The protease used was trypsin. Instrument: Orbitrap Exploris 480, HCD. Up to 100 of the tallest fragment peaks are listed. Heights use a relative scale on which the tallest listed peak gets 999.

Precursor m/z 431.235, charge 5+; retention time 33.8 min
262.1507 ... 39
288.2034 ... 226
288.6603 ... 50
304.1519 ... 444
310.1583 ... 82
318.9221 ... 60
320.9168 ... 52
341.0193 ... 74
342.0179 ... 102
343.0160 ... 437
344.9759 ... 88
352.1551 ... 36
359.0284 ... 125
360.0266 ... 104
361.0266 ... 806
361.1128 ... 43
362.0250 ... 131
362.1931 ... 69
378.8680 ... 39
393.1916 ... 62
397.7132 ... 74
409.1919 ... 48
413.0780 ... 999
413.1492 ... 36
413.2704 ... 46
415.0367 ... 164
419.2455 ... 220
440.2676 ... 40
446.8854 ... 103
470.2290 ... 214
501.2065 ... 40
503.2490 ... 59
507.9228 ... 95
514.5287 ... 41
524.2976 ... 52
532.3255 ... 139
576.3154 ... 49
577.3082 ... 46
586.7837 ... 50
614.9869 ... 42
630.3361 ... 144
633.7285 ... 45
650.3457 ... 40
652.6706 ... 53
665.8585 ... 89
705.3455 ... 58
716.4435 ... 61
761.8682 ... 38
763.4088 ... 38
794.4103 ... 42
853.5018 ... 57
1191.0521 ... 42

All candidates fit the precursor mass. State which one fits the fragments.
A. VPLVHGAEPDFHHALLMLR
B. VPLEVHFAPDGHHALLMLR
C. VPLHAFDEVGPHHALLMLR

Option B. b and y ions matched to peaks: 8 for A, 11 for B and 8 for C.

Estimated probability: 0.99
Peak annotations: y2 288.2034; y3 419.2455; b14+++ 503.2490; y9++ 524.2976; y4 532.3255; y16+++ 614.9869; y11++ 630.3361; y17+++ 652.6706; y12++ 665.8585; y6 716.4435; y7 853.5018